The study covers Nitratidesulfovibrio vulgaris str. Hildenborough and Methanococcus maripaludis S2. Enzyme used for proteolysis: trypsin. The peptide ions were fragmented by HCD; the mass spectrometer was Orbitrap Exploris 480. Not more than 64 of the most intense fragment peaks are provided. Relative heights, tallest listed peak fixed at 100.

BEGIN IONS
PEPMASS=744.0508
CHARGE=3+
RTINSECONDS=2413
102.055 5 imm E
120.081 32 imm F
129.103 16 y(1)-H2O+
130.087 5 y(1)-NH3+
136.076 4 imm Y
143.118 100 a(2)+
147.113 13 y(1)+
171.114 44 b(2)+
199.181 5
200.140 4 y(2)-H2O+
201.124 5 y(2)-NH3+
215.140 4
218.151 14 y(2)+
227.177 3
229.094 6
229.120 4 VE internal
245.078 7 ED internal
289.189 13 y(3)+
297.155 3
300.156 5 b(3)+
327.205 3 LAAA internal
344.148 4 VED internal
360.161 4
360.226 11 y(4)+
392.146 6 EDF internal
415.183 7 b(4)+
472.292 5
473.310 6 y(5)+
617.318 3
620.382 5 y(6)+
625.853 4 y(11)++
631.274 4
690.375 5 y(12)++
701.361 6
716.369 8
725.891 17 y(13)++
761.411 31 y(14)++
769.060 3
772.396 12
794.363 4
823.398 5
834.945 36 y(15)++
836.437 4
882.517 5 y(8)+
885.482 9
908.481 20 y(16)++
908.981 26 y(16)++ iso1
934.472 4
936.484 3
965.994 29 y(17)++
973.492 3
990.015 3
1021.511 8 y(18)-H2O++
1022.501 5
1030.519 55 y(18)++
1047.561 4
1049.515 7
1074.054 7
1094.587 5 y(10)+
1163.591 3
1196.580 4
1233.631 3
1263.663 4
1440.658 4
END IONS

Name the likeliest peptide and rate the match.
AVEDFFAAERPDYVFLAAAK - 99%

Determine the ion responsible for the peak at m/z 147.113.
m/z 147.113 is y(1)+: the last residue (K), charge 1+.

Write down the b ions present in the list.
b2, b3 and b4.

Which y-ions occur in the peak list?
y1, y2, y3, y4, y5, y6, y8, y10, y11, y12, y13, y14, y15, y16, y17 and y18.